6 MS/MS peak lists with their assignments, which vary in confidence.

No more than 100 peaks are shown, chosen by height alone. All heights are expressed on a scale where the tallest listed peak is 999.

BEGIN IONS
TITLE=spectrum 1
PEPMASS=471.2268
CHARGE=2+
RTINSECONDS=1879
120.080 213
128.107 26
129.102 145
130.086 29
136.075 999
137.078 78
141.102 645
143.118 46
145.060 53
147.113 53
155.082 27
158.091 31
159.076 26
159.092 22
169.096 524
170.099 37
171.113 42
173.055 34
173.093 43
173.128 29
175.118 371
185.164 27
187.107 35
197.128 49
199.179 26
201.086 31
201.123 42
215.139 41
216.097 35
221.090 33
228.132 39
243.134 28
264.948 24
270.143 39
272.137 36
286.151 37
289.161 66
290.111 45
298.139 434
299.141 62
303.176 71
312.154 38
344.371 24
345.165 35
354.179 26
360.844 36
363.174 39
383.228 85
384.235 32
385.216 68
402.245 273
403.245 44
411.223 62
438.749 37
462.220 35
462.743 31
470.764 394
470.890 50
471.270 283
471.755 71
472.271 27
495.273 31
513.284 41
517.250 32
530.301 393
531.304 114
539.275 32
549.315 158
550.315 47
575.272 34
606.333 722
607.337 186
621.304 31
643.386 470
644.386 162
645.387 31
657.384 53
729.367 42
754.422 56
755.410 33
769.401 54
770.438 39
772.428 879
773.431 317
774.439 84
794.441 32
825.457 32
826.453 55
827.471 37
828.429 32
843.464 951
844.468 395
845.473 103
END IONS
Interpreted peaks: nothing assigned
Peptide: unknown

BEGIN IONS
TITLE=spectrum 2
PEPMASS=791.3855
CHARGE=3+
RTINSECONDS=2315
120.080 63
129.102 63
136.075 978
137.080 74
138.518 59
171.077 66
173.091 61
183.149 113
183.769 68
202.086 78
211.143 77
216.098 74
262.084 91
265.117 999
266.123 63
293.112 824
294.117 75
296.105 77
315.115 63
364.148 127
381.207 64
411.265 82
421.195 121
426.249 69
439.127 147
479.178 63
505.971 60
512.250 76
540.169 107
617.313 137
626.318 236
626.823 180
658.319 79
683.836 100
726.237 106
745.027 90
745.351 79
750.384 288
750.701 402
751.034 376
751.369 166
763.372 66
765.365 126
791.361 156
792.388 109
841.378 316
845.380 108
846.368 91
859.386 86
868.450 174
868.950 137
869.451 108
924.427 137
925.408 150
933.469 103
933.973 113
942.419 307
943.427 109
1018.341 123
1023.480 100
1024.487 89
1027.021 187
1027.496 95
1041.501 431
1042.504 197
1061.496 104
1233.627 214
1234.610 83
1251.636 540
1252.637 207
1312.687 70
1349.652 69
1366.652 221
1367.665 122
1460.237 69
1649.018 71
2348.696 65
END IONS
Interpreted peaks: nothing assigned
Peptide: unknown

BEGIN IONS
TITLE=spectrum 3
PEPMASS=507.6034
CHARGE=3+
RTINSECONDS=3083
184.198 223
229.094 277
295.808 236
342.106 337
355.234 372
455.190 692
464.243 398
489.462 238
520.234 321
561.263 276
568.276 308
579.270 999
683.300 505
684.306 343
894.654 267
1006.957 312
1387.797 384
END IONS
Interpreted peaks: 520.234: y4, 683.300: y5 +Y, 355.234: b3 +IQI, 684.306: y5 13C
Peptide: IQILQEIYDTER
Confidence in the match: probable
Alternatives: nothing close

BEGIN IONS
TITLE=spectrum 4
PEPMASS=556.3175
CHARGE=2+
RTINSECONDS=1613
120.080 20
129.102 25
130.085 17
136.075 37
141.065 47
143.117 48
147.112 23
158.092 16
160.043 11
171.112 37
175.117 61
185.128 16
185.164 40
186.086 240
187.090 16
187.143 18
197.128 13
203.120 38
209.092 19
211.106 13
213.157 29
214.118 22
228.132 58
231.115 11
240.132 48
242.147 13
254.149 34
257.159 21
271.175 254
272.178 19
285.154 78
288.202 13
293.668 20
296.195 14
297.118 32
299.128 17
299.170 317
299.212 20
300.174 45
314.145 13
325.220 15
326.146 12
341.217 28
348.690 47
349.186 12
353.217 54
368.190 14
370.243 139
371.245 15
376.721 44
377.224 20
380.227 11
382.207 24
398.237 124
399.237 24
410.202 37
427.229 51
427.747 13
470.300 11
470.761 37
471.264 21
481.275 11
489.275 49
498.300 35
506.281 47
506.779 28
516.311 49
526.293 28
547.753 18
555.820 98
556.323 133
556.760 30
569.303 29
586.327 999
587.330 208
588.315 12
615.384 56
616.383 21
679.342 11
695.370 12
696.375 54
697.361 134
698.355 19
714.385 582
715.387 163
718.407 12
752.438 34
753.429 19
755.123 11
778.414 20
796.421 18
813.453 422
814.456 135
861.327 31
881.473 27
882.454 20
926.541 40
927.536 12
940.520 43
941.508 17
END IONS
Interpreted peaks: nothing assigned
Peptide: not identified

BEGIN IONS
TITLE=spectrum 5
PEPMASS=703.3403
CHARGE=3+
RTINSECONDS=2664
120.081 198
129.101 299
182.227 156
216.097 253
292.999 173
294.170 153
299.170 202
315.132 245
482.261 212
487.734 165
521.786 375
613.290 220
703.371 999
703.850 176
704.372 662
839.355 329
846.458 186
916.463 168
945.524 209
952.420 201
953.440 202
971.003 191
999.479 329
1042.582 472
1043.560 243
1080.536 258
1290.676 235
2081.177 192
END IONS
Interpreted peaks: nothing assigned
Peptide: no reliable match

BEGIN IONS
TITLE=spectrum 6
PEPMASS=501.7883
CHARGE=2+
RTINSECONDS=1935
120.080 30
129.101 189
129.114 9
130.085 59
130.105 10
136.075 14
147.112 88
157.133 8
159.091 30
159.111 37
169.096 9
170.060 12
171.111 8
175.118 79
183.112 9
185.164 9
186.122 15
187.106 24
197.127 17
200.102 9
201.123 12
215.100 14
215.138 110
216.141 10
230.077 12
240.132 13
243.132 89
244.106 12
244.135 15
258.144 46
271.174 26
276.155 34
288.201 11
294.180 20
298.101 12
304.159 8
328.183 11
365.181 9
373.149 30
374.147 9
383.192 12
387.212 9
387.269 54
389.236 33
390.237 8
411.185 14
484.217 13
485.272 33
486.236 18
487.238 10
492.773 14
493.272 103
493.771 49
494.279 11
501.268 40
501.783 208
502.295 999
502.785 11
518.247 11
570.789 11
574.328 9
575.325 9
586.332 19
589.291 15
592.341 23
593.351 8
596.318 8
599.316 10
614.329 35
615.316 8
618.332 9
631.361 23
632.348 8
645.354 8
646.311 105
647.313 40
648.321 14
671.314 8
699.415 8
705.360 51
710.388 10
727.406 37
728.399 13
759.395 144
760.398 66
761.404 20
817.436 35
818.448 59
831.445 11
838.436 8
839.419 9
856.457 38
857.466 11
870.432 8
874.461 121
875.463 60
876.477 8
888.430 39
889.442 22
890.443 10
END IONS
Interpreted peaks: 147.112: y1 +K, 276.155: y2 +E, 389.236: y3 +L, 631.361: y5 +EI, 817.436: y6 +W, 874.461: y7 +G, 186.122: b2 +KG, 614.329: b5 +WEI, 727.406: b6 +L, 856.457: b7 +E, 129.101: y1-H2O, 130.085: y1-NH3, 258.144: y2-H2O, 169.096: b2-NH3, 484.217: b4-NH3, 596.318: b5-H2O, 710.388: b6-NH3, 838.436: b7-H2O, 839.419: b7-NH3, 586.332: a5, 699.415: a6, 492.773: prec-H2O++, 493.272: prec-NH3++, 501.783: prec++, 373.149: internal GWE, 159.091: imm. W, 130.105: y1-H2O 13C, 390.237: y3 13C, 493.771: prec-NH3++ 13C, 857.466: b7 13C, 875.463: y7 13C
Peptide: KGWEILEK
Confidence in the match: probable
Alternatives: nothing close

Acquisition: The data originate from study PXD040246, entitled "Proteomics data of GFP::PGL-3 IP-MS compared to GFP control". Organism: Caenorhabditis elegans. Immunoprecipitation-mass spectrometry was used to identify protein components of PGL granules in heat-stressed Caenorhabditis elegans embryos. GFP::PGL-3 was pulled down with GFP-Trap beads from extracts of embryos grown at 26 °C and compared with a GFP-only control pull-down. Experimental condition: material: embryos; treatment: heat stress (26 °C); extract: GFP-Trap immunoprecipitation. Proteolytic enzyme: trypsin. MS/MS on Orbitrap Exploris 480, fragmentation by HCD.